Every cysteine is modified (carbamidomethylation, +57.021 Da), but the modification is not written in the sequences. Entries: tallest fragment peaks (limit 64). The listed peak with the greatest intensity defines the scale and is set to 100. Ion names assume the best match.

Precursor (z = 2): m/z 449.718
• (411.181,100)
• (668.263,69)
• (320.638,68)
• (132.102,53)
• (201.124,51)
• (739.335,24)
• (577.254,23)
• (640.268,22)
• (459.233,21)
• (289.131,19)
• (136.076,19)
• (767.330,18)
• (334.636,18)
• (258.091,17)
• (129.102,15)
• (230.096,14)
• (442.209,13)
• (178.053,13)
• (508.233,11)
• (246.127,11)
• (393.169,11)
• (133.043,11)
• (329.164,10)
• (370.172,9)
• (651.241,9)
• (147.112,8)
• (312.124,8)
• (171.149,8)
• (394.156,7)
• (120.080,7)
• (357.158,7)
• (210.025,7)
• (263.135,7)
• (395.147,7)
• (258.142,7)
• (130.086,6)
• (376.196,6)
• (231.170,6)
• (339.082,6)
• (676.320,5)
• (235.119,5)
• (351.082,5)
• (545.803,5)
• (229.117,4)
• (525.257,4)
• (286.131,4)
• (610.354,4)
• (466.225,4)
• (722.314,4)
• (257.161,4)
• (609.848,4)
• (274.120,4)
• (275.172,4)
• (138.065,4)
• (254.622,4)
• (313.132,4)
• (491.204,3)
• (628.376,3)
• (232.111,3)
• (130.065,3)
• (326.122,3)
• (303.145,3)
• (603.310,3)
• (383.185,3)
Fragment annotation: 132.102 [y1], 133.043 [a1], 231.170 [y2], 246.127 [a2], 254.622 [b4++], 274.120 [b2], 334.636 [b5++], 357.158 [int(PCV)], 383.185 [a3], 393.169 [b3-H2O], 395.147 [int(HPC)], 411.181 [b3], 508.233 [b4], 640.268 [a5], 668.263 [b5], 739.335 [a6], 767.330 [b6]
Best hit: CLHPCVI [very likely, 95%]
Elemental formula: C38H63N11O10S2
Matched intensity: 45%
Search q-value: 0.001
Termini: one end was not made by the enzyme

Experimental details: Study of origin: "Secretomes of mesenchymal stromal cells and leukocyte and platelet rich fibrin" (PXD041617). Organism of origin: Homo sapiens. The sample: material: L-PRF conditioned medium; extract: conditioned medium, 3 kDa ultrafiltration. Cleavage enzyme: trypsin. Instrument = LTQ Orbitrap Elite; fragmentation = HCD.